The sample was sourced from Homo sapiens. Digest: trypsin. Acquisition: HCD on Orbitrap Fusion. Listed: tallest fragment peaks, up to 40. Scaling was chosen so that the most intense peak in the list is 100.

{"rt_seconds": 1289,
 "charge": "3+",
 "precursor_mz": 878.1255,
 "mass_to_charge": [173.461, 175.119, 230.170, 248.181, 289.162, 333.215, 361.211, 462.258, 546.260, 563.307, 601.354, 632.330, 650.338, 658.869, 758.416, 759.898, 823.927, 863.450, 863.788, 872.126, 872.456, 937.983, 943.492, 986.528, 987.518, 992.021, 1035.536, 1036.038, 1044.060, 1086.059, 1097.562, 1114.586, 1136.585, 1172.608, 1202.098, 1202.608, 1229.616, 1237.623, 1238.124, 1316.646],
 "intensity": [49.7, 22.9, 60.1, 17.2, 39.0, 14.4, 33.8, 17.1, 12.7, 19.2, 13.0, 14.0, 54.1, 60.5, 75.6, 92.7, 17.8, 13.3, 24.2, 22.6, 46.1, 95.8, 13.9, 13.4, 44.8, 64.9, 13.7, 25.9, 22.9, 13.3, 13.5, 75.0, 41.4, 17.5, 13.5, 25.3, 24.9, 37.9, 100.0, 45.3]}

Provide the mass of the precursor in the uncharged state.
Evaluating 3 × (m/z − 1.00728) gives 2631.355 Da.

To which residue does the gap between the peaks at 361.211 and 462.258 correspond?
Gap: 101.047 | Match: threonine (T) | Residue mass: 101.048

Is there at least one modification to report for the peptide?
The answer is yes: a TMT 6/10/11-plex tag on the N-terminus and a TMT 6/10/11-plex tag on K7.

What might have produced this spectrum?
(tmt)-MTTSPPK(tmt)DSDQLDVIQENR
Chance of being right: 0.99

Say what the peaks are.
175.119	y1
289.162	y2
546.260	y4
758.416	y6
986.528	y8
1114.586	y9
1229.616	y10
1316.646	y11
943.492	y14^2+
992.021	y15^2+
1035.536	y16^2+
1086.059	y17^2+
1136.585	y18^2+
361.211	b1
462.258	b2
563.307	b3
650.338	b4
601.354	b7^2+
658.869	b8^2+
759.898	b10^2+
823.927	b11^2+
937.983	b13^2+
987.518	b14^2+
1044.060	b15^2+
1172.608	b17^2+
1097.562	y9-17
632.330	b4-18
333.215	a1
872.126	prec-18^3+
872.456	prec-17^3+
230.170	whole tag
1036.038	y16^2+ isotope